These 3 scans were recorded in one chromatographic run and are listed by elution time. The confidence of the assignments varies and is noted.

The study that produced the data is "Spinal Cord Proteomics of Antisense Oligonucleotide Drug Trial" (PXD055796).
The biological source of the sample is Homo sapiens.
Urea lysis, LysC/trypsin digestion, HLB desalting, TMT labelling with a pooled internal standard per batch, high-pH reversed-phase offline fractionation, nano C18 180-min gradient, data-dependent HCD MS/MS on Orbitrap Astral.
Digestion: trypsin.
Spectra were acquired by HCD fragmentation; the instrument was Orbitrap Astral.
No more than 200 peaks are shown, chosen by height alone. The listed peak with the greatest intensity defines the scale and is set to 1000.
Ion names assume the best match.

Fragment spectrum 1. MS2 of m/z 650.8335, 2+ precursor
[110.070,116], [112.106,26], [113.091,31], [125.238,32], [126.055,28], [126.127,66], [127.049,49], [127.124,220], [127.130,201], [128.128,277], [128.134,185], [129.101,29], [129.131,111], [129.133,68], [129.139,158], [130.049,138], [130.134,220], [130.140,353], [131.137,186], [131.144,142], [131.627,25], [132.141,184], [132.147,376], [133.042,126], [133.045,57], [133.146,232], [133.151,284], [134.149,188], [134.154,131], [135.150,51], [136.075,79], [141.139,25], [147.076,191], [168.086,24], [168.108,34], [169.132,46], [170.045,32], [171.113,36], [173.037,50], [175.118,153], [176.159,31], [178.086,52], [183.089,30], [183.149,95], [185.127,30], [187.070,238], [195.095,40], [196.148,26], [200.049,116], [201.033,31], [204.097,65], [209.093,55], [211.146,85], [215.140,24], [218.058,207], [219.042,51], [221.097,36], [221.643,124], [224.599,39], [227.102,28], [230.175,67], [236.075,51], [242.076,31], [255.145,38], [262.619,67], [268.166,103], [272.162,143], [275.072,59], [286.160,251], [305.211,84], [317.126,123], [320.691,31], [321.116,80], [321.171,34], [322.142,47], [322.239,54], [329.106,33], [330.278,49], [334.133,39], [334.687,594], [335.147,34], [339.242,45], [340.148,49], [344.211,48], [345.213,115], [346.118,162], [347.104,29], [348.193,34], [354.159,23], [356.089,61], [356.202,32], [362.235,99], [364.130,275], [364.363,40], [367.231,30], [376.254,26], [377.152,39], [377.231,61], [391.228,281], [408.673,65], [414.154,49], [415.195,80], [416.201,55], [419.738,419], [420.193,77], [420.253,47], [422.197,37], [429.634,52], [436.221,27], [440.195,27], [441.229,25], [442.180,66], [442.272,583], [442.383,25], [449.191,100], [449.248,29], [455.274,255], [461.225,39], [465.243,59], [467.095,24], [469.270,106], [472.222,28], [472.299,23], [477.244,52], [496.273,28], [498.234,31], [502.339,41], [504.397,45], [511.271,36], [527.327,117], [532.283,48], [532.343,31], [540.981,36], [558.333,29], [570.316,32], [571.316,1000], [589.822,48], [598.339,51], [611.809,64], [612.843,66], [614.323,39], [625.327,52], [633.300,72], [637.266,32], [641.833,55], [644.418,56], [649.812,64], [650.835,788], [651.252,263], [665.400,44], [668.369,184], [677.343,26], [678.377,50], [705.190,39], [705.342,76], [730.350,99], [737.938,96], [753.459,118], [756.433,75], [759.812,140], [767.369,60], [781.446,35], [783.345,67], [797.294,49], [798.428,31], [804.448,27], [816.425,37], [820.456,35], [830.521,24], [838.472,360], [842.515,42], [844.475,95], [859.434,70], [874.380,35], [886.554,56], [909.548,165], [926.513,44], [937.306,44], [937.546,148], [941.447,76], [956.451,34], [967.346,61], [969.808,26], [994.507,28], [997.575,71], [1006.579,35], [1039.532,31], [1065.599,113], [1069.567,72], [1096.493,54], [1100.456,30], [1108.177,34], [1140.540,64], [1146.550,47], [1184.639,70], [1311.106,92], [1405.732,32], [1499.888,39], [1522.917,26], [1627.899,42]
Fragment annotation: 147.076: y1 | 204.097: y2 | 364.130: y3 | 633.300: y6 | 730.350: y7 | 442.272: b1 | 571.316: b2 | 668.369: b3 | 781.446: b4 | 391.228: b4++ | 838.472: b5 | 419.738: b5++ | 937.546: b6 | 469.270: b6++ | 187.070: y2-NH3 | 346.118: y3-H2O | 347.104: y3-NH3 | 820.456: b5-H2O | 753.459: a4 | 909.548: a6 | 641.833: parent-H2O++ | 650.835: parent++ | 268.166: internal PIG | 317.126: internal GVC[Carbamidomethyl] | 367.231: internal PIGV | 110.070: imm. H | 133.042: imm. C(cam) | 305.211: cleaved tag | 126.127: tag reporter | 127.124: tag reporter | 127.130: tag reporter | 128.128: tag reporter | 128.134: tag reporter | 129.131: tag reporter | 129.133: tag reporter | 129.139: tag reporter | 130.134: tag reporter | 130.140: tag reporter | 131.137: tag reporter | 131.144: tag reporter | 132.141: tag reporter | 132.147: tag reporter | 133.146: tag reporter | 133.151: tag reporter | 134.149: tag reporter | 134.154: tag reporter | 135.150: tag reporter
Putative IDs:
- [TMTpro]-HEPIGVC[Carbamidomethyl]GQ, 0.99
Observed mass: 1299.652 Da
Termini: one end was not made by the enzyme

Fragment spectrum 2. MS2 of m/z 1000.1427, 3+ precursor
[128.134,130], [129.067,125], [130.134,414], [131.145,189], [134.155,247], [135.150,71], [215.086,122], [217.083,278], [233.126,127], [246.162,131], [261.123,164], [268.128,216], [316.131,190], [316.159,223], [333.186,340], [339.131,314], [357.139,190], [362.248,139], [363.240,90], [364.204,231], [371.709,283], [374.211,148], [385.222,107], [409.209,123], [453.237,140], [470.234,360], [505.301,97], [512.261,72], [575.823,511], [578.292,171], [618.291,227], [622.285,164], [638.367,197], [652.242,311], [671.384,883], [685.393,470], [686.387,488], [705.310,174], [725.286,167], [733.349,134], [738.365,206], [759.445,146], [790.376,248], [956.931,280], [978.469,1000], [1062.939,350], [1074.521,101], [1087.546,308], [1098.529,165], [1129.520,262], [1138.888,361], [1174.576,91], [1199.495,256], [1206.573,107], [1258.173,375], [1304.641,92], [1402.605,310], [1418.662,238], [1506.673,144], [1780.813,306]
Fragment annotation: 333.186: y3 | 671.384: y6 | 1087.546: y10 | 1174.576: y11 | 1418.662: y13 | 685.393: b4 | 1206.573: b9 | 316.159: y3-NH3 | 128.134: tag reporter | 130.134: tag reporter | 131.145: tag reporter | 134.155: tag reporter | 135.150: tag reporter
Putative IDs:
- [TMTpro]-GPPEGSETM[Oxidation]PYIDESPTMSPQLSAR via the M+1 peak, 0.85
Observed mass: 2997.406 Da (M+1 peak)

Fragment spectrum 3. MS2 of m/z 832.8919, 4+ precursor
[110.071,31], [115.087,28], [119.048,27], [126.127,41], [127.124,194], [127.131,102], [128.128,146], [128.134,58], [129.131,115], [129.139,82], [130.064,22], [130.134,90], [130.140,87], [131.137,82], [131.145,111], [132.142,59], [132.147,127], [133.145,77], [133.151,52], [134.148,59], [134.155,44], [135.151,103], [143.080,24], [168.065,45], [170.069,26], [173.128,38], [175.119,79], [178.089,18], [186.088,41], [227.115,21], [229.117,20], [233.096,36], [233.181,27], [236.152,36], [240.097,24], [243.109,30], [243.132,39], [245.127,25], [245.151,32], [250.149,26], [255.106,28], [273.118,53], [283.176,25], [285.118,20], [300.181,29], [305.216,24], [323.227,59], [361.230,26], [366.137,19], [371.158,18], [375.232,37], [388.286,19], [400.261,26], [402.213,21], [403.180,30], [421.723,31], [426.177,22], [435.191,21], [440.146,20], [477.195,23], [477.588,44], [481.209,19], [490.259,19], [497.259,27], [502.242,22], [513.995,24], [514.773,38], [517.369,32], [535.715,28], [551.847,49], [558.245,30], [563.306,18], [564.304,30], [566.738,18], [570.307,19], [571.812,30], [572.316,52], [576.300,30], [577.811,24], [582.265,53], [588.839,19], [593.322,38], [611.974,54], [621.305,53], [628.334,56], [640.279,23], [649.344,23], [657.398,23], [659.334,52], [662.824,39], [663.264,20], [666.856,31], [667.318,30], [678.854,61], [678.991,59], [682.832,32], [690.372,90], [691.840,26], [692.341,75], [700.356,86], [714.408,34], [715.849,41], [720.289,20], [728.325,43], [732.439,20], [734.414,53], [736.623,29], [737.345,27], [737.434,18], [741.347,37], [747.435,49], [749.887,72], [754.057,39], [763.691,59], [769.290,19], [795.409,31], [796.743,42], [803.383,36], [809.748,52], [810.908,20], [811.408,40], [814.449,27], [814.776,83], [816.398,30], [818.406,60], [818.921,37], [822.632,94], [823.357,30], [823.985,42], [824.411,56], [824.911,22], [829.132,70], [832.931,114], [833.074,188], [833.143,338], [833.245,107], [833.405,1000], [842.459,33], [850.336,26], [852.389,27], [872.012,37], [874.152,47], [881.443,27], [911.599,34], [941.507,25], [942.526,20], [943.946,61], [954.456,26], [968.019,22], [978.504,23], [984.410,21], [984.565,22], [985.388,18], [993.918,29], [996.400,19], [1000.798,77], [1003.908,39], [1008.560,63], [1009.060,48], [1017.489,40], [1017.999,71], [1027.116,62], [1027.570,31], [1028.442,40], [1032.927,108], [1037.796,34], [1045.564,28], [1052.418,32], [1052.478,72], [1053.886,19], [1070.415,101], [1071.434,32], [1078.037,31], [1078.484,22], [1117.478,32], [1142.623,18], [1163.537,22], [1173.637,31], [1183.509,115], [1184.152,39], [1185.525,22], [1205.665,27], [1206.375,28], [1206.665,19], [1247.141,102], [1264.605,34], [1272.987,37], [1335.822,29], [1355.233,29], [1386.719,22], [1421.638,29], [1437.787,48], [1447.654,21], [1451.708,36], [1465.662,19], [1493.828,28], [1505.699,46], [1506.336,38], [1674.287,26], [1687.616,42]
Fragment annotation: 175.119: y1 | 375.232: y3 | 490.259: y4 | 823.357: y7 | 1070.415: y9 | 535.715: y9++ | 1183.509: y10 | 741.347: y13++ | 250.149: b2++ | 593.322: b8++ | 816.398: b12++ | 403.180: y7-H2O++ | 1052.418: y9-H2O | 640.279: y11-NH3++ | 1185.525: y21-NH3++ | 700.356: b10-H2O++ | 749.887: b11-H2O++ | 943.946: b15-H2O++ | 110.071: imm. H | 305.216: cleaved tag | 126.127: tag reporter | 127.124: tag reporter | 127.131: tag reporter | 128.128: tag reporter | 128.134: tag reporter | 129.131: tag reporter | 129.139: tag reporter | 130.134: tag reporter | 130.140: tag reporter | 131.137: tag reporter | 131.145: tag reporter | 132.142: tag reporter | 132.147: tag reporter | 133.145: tag reporter | 133.151: tag reporter | 134.148: tag reporter | 134.155: tag reporter | 135.151: tag reporter
Putative IDs:
- [TMTpro]-GHTN[Deamidated]QVSRMTVDESGQLISC[Carbamidomethyl]SMDDTVR, 0.20
- [TMTpro]-GHTNQVSRMTVDESGQ[Deamidated]LISC[Carbamidomethyl]SMDDTVR, 0.05
Observed mass: 3327.538 Da